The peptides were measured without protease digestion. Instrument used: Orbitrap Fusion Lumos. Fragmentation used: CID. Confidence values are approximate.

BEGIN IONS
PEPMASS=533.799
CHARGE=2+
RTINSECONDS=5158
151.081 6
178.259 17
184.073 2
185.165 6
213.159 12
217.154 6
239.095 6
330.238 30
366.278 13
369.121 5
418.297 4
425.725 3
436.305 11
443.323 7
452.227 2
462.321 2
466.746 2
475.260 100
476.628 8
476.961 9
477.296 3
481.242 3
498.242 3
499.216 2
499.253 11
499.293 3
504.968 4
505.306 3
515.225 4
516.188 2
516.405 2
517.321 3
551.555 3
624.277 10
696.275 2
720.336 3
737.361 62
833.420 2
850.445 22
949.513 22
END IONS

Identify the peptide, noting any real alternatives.
AQYNFILVV
Est. probability: 98%
Other contenders: n/a

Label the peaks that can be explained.
217.15: y2 +VV
330.24: y3 +L
443.32: y4 +I
624.28: b5
737.36: b6 +I
850.45: b7 +L
949.51: b8 +V
720.34: b6-NH3
833.42: b7-NH3